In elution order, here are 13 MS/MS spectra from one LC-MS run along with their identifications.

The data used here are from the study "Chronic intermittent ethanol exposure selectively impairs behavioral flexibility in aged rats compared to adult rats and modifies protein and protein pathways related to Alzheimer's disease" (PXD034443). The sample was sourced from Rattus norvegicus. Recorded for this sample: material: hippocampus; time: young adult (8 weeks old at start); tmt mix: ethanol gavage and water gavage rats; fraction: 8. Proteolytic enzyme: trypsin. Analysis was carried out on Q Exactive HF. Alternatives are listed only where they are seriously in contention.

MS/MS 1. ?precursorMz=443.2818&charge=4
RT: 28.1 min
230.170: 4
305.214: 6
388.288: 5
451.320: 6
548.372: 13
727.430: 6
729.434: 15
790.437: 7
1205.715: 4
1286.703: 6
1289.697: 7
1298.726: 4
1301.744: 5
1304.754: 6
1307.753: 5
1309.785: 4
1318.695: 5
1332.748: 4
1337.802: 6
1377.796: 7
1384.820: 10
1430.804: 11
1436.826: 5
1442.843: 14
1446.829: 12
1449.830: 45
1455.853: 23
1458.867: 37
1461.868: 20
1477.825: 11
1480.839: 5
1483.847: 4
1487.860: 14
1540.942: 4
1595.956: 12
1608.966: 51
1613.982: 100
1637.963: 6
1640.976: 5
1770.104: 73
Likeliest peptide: [+304.2071]-RAEEK[+304.2071]PK[+304.2071] - 0.90
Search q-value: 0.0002 | Taxon: Rattus norvegicus
Peaks accounted for: 451.320 = y1 +K[+304.2071]; 548.372 = y2 +P; 1309.785 = y6; 790.437 = b4; 1205.715 = b5-NH3; 1770.104 = prec; 305.214 = intact tag

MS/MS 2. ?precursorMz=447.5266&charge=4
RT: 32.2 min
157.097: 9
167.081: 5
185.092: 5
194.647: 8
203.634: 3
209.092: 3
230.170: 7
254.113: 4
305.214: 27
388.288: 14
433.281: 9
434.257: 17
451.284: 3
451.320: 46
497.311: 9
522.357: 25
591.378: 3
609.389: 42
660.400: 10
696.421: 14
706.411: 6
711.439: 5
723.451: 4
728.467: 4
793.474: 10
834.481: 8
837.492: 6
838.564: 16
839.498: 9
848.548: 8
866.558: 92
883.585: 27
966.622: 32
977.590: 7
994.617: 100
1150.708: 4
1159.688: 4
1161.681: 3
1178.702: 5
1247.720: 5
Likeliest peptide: [+304.2071]-EK[+304.2071]QPSSAK[+304.2071] - 0.99
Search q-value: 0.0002
Peaks accounted for: 451.320 = y1 +K[+304.2071]; 522.357 = y2 +A; 609.389 = y3 +S; 696.421 = y4 +S; 793.474 = y5 +P; 434.257 = b1 +[+304.2071]-E; 866.558 = b2 +K[+304.2071]; 994.617 = b3 +Q; 1178.702 = b5 +PS; 591.378 = y3-H2O; 848.548 = b2-H2O; 977.590 = b3-NH3; 1161.681 = b5-NH3; 1247.720 = b6-H2O; 838.564 = a2; 966.622 = a3; 1150.708 = a5; 157.097 = internal PS-CO; 167.081 = internal PS-H2O; 185.092 = internal PS; 305.214 = intact tag

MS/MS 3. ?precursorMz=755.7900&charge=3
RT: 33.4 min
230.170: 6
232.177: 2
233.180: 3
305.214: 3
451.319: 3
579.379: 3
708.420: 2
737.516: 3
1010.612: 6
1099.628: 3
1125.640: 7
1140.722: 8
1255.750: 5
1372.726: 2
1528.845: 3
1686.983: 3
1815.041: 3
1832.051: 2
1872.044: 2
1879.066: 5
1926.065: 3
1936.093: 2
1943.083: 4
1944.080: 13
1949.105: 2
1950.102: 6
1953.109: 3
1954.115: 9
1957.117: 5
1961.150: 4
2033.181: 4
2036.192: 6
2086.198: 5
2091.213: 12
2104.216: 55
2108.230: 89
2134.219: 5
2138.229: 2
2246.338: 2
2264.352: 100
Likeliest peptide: [+304.2071]-K[+304.2071]GTDDK[+304.2071]EQK[+304.2071] - 0.90
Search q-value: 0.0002
Peaks accounted for: 451.319 = y1 +K[+304.2071]; 579.379 = y2 +Q; 708.420 = y3 +E; 1140.722 = y4 +K[+304.2071]; 1255.750 = y5 +D; 1528.845 = y8 +GTD; 737.516 = b1 +[+304.2071]-K[+304.2071]; 1010.612 = b4 +GTD; 1125.640 = b5 +D; 1686.983 = b7 +K[+304.2071]E; 1815.041 = b8 +Q; 305.214 = intact tag

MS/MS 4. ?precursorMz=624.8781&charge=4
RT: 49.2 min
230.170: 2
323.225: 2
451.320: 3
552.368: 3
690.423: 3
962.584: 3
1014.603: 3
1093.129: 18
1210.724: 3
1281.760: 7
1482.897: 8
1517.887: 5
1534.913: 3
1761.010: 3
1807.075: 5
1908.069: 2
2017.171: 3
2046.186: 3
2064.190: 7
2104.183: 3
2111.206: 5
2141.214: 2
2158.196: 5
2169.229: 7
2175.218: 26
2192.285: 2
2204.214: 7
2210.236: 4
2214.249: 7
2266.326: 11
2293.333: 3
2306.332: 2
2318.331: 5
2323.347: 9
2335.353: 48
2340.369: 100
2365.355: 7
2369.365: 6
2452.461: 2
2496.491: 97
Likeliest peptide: [+304.2071]-QTRPVQPVAPRPEALTK[+304.2071] - 0.90
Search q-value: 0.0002 | Taxon: Rattus norvegicus
Peaks accounted for: 451.320 = y1 +K[+304.2071]; 552.368 = y2 +T; 962.584 = y6; 1482.897 = y11; 1807.075 = y14 +PVQ; 690.423 = b3 +[+304.2071]-QTR; 1014.603 = b6 +PVQ; 1210.724 = b8 +PV; 1281.760 = b9 +A; 1534.913 = b11 +PR; 1761.010 = b13 +PE; 2046.186 = b16 +ALT; 1517.887 = b11-NH3; 2496.491 = prec

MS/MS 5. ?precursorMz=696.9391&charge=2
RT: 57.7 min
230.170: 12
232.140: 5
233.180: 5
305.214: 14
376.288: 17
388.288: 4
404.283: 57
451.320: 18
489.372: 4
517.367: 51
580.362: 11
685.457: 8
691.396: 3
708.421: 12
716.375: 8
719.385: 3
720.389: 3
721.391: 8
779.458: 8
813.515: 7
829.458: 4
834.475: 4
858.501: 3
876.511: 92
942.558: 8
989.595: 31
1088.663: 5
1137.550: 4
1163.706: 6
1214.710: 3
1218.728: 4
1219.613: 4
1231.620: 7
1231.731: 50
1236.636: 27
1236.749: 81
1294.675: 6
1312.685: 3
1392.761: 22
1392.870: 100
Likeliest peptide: [+304.2071]-VLPAQEK[+304.2071] - 0.99
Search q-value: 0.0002 | Taxon: Rattus norvegicus
Peaks accounted for: 451.320 = y1 +K[+304.2071]; 580.362 = y2 +E; 708.421 = y3 +Q; 779.458 = y4 +A; 876.511 = y5 +P; 989.595 = y6 +L; 404.283 = b1 +[+304.2071]-V; 517.367 = b2 +L; 685.457 = b4 +PA; 813.515 = b5 +Q; 942.558 = b6 +E; 691.396 = y3-NH3; 858.501 = y5-H2O; 376.288 = a1; 489.372 = a2; 1392.870 = prec; 305.214 = intact tag

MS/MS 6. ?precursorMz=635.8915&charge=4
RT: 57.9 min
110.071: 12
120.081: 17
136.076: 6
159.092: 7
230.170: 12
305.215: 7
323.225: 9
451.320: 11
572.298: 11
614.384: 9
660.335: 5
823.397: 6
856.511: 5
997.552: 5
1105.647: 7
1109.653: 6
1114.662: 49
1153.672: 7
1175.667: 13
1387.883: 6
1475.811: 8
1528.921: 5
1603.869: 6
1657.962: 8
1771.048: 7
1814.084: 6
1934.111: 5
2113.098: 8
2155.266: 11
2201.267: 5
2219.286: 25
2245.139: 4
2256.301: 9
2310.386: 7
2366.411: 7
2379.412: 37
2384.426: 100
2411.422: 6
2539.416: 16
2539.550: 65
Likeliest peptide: [+304.2071]-ATEK[+304.2071]DK[+304.2071]VEIYK[+304.2071] - 0.90
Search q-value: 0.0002 | Taxon: Rattus norvegicus
Peaks accounted for: 451.320 = y1 +K[+304.2071]; 614.384 = y2 +Y; 856.511 = y4 +EI; 1387.883 = y6 +K[+304.2071]V; 1153.672 = b5; 1814.084 = b8 +K[+304.2071]VE; 136.076 = Y immonium; 305.215 = intact tag

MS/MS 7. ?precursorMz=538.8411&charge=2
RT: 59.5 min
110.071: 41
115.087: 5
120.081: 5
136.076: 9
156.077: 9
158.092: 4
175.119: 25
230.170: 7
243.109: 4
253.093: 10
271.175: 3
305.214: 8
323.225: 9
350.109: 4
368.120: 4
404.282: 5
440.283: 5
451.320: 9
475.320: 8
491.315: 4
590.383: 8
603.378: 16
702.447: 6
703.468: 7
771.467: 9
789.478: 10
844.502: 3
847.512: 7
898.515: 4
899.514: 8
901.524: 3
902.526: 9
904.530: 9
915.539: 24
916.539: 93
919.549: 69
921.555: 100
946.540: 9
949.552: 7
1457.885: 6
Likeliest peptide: [+304.2071]-GLQVSIR - 0.90
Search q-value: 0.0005 | Taxon: Rattus norvegicus
Peaks accounted for: 175.119 = y1 +R; 475.320 = b2 +[+304.2071]-GL; 603.378 = b3 +Q; 702.447 = b4 +V; 789.478 = b5 +S; 158.092 = y1-NH3; 271.175 = y2-NH3; 771.467 = b5-H2O; 305.214 = intact tag

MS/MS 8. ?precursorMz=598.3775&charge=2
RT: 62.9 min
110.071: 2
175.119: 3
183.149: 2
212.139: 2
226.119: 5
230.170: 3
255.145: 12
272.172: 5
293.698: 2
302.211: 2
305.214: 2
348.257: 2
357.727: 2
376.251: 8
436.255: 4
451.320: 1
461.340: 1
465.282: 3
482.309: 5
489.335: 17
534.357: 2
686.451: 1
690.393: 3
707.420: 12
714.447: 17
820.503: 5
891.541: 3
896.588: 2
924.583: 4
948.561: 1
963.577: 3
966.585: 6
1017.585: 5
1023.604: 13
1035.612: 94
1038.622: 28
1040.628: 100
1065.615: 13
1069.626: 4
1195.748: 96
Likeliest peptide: [+304.2071]-ALPQPLPR - 0.99
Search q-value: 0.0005 | Taxon: Rattus norvegicus
Peaks accounted for: 175.119 = y1 +R; 272.172 = y2 +P; 482.309 = y4 +PL; 707.420 = y6 +PQ; 820.503 = y7 +L; 376.251 = b1 +[+304.2071]-A; 489.335 = b2 +L; 714.447 = b4 +PQ; 924.583 = b6 +PL; 255.145 = y2-NH3; 465.282 = y4-NH3; 690.393 = y6-NH3; 348.257 = a1; 461.340 = a2; 686.451 = a4; 896.588 = a6; 1195.748 = prec; 305.214 = intact tag

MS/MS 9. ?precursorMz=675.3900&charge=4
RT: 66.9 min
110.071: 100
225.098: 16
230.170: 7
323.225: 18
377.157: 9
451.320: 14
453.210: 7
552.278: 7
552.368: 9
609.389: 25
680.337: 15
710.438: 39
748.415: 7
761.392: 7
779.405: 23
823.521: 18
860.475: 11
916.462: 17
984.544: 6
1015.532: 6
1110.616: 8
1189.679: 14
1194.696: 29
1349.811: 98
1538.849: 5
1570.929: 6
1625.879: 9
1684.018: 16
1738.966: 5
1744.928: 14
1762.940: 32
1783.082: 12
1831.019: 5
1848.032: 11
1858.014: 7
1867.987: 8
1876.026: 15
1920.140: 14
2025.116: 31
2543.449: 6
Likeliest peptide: [+304.2071]-HSVEVQVHVLSENILTGTK[+304.2071] - 0.90
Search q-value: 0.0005 | Taxon: Rattus norvegicus
Peaks accounted for: 451.320 = y1 +K[+304.2071]; 552.368 = y2 +T; 609.389 = y3 +G; 710.438 = y4 +T; 823.521 = y5 +L; 984.544 = b6; 1762.940 = b13; 1876.026 = b14 +I; 1744.928 = b13-H2O; 1858.014 = b14-H2O; 1848.032 = a14; 110.071 = H immonium

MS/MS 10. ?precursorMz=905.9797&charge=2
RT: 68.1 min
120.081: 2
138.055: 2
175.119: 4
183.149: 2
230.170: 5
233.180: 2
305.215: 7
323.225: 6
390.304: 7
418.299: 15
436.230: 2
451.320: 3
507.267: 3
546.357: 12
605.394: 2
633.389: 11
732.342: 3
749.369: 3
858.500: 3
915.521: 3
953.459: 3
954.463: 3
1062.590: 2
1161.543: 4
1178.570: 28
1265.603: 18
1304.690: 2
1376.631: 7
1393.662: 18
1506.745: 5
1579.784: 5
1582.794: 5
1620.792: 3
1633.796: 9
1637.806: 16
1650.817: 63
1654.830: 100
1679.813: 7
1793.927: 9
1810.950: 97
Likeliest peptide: [+304.2071]-LQSPQGFNQAGGFR - 0.99
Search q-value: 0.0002
Peaks accounted for: 175.119 = y1 +R; 436.230 = y4 +GGF; 507.267 = y5 +A; 749.369 = y7 +NQ; 953.459 = y9 +GF; 1178.570 = y11 +PQ; 1265.603 = y12 +S; 1393.662 = y13 +Q; 418.299 = b1 +[+304.2071]-L; 546.357 = b2 +Q; 633.389 = b3 +S; 858.500 = b5 +PQ; 915.521 = b6 +G; 1062.590 = b7 +F; 1304.690 = b9 +NQ; 732.342 = y7-NH3; 1161.543 = y11-NH3; 1376.631 = y13-NH3; 390.304 = a1; 605.394 = a3; 1810.950 = prec; 120.081 = F immonium; 305.215 = intact tag; 954.463 = y9 iso1

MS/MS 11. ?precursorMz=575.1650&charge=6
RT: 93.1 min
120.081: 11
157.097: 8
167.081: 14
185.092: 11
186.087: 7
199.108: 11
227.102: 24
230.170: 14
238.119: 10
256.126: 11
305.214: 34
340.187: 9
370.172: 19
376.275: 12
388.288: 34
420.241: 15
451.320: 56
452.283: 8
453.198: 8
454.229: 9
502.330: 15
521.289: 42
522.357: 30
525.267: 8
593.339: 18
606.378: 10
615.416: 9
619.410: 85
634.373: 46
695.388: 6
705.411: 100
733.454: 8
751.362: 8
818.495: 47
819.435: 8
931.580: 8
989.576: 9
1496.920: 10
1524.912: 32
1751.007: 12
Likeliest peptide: [+304.2071]-DTIALLC[+57.0215]K[+304.2071]PEPELNAAIPSANPAK[+304.2071] - 0.90
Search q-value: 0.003 | Taxon: Rattus norvegicus
Peaks accounted for: 451.320 = y1 +K[+304.2071]; 522.357 = y2 +A; 619.410 = y3 +P; 733.454 = y4 +N; 420.241 = b1 +[+304.2071]-D; 521.289 = b2 +T; 634.373 = b3 +I; 705.411 = b4 +A; 818.495 = b5 +L; 931.580 = b6 +L; 606.378 = a3; 157.097 = internal PS-CO; 167.081 = internal PS-H2O; 185.092 = internal PS; 186.087 = internal NA; 199.108 = internal PE-CO; 227.102 = internal PE; 340.187 = internal PEL; 370.172 = internal PSAN; 453.198 = internal PEPE; 454.229 = internal PELN; 525.267 = internal PELNA; 593.339 = internal C[+57.0215]K[+304.2071]; 819.435 = internal C[+57.0215]K[+304.2071]PE; 305.214 = intact tag

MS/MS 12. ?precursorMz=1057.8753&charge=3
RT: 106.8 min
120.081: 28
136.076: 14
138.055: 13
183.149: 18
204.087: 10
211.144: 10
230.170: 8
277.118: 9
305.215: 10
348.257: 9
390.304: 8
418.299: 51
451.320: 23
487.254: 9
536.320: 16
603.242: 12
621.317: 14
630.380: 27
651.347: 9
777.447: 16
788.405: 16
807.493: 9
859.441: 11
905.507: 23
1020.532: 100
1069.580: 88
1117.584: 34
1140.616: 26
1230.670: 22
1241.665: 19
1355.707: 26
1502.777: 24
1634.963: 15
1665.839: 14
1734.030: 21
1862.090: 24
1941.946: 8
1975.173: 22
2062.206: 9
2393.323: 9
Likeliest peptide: [+304.2071]-LPDFQDPIFEYFNTAPLAHDLTFR - 0.99
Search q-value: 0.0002 | Taxon: Rattus norvegicus
Peaks accounted for: 536.320 = y4; 651.347 = y5 +D; 788.405 = y6 +H; 859.441 = y7 +A; 1069.580 = y9 +PL; 1140.616 = y10 +A; 1241.665 = y11 +T; 1355.707 = y12 +N; 1502.777 = y13 +F; 1665.839 = y14 +Y; 1941.946 = y16 +FE; 418.299 = b1 +[+304.2071]-L; 630.380 = b3 +PD; 777.447 = b4 +F; 905.507 = b5 +Q; 1020.532 = b6 +D; 1117.584 = b7 +P; 1230.670 = b8 +I; 390.304 = a1; 183.149 = internal PI-CO; 211.144 = internal PI; 277.118 = internal FE; 487.254 = internal PIFE; 603.242 = internal PDFQD; 120.081 = F immonium; 136.076 = Y immonium; 305.215 = intact tag

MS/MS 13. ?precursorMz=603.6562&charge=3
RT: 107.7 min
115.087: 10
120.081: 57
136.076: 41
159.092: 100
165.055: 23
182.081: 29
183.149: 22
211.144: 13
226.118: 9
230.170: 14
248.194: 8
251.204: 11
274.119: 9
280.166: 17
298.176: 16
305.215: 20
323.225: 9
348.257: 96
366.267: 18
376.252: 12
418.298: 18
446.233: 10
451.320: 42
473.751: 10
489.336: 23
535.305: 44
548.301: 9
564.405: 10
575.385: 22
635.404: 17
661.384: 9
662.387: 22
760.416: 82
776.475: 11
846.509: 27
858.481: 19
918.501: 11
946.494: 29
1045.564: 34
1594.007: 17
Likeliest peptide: [+304.2071]-TEPQWVPISWVY - 0.90
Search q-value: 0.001 | Taxon: Rattus norvegicus
Peaks accounted for: 182.081 = y1 +Y; 535.305 = b2 +[+304.2071]-TE; 760.416 = b4 +PQ; 946.494 = b5 +W; 1045.564 = b6 +V; 918.501 = a5; 280.166 = internal PIS-H2O; 298.176 = internal PIS; 136.076 = Y immonium; 159.092 = W immonium; 305.215 = intact tag